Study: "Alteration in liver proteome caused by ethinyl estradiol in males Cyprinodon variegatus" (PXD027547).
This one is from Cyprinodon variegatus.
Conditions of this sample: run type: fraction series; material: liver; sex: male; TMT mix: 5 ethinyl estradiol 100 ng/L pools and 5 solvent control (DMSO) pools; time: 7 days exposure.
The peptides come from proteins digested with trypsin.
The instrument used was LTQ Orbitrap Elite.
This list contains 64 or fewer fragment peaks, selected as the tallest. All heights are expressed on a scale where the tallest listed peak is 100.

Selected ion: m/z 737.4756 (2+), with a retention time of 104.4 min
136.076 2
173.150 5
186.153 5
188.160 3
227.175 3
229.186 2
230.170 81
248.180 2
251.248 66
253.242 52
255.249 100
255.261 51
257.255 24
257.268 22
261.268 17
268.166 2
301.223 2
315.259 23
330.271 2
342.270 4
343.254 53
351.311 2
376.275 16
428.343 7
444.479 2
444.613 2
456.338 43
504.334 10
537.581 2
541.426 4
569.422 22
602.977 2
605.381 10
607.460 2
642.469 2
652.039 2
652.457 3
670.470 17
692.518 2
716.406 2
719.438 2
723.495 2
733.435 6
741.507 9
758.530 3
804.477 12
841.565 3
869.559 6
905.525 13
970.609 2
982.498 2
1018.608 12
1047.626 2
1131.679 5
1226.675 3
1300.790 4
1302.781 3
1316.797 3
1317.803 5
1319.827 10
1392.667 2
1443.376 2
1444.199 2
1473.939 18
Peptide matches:
  [+229.1629]-LLITAQTQK[+229.1629], probability 0.99
Modified residues: a TMT 6/10/11-plex tag on the N-terminus and a TMT 6/10/11-plex tag on K9; Molecular formula: C61[13C]8H122N14[15N]2O18; Calculated mass: 1472.9332 Da; Intensity explained: 46%; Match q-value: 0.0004; Protein match: Erlin-1 (A0A3Q2CD34); Location: 195-203; Order not shown by the fragments: none
Assignments:
230.17	tag ion
343.25	b1
456.34	b2
315.26	a1
569.42	b3
1473.94	prec
670.47	b4
376.28	y1
905.53	y6
1018.61	y7
804.48	y5
605.38	y3
504.33	y2
741.51	b5
428.34	a2
733.44	y4
869.56	b6
541.43	a3
841.57	a6
652.46	b4-H2O
970.61	b7
723.50	b5-H2O
716.41	y4-NH3